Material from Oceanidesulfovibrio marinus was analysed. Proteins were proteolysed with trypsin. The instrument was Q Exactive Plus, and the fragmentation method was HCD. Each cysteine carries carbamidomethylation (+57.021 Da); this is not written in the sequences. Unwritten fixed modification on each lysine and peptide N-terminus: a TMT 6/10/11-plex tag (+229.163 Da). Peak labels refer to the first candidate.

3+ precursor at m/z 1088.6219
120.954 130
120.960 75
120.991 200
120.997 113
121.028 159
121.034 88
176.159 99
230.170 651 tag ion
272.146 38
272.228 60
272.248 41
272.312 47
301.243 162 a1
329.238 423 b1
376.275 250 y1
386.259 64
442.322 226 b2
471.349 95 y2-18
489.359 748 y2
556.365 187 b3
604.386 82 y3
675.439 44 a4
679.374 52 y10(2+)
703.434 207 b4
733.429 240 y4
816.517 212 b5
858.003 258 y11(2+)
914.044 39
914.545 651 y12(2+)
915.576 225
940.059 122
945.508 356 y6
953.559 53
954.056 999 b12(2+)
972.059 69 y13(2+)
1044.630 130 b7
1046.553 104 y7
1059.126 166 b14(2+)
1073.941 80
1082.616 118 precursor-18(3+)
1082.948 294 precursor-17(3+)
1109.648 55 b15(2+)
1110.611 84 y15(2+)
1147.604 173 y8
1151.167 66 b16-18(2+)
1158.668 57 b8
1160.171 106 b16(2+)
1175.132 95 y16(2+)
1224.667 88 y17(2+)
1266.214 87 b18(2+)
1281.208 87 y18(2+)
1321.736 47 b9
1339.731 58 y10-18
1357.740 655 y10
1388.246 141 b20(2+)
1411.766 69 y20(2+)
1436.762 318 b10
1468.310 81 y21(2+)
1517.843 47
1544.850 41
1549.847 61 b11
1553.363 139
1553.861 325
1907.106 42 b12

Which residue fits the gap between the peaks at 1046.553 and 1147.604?
With a residue mass of 101.048, threonine (T) matches the gap of 101.051.

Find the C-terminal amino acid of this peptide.
Lysine, written K.

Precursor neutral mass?
Neutral mass = 3 × (m/z − 1.00728) = 3262.844 Da.

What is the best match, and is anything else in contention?
* VLNFLVENYDIKPITTPDEDLK: almost certain

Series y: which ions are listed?
y1, y2, y3, y4, y6, y7, y8, y10, y11, y12, y13, y15, y16, y17, y18, y20 and y21.

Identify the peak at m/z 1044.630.
The identity of the m/z 1044.630 peak is b7: the first 7 residues (VLNFLVE), charge 1+.

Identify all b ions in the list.
b1, b2, b3, b4, b5, b7, b8, b9, b10, b11, b12, b14, b15, b16, b18 and b20.

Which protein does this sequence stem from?
Hydroxylamine reductase (priS, A0ABX6NGL5), residues 523 to 544; it is shared, with other genes numbering 1.